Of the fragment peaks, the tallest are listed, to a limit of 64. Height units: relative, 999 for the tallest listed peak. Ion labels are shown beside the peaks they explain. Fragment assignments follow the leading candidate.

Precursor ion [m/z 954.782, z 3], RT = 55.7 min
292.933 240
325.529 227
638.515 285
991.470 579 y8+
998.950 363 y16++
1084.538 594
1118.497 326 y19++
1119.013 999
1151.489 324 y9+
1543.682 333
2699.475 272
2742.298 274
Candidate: ATPATANPAAPDNKYDLC[Carbamidomethyl]PNC[Carbamidomethyl]FLQGR 0.60
Precursor neutral mass: 2861.324 Da

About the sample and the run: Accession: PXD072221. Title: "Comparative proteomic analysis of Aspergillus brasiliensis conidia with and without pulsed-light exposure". Sample species: Aspergillus brasiliensis CBS 101740. The sample: strain: CBS 101740; material: conidia; treatment: pulsed light; dose: 1.24 J/cm2. Protein digestion was performed with trypsin. Measured on Q Exactive HF.